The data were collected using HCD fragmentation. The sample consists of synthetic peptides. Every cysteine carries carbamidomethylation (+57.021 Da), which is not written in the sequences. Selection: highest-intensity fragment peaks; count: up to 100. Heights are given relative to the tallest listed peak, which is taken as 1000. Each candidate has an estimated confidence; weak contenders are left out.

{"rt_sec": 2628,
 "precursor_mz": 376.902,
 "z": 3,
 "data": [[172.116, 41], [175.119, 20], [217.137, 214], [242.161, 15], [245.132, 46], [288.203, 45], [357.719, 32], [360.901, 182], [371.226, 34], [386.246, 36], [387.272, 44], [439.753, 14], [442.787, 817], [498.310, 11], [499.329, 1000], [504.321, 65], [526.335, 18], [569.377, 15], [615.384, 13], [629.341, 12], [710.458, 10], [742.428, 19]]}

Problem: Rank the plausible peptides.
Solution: MLLRDLVLR [firm]

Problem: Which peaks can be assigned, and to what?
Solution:
175.119	y1
217.137	a2
245.132	b2
288.203	y2
371.226	precursor-NH3+++
386.246	y6++
387.272	y3
442.787	y7++
499.329	y8++
615.384	y5
629.341	b5
742.428	b6

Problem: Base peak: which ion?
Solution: m/z 499.329 is labelled y8++, which refers to the last 8 residues (LLRDLVLR), charge 2+.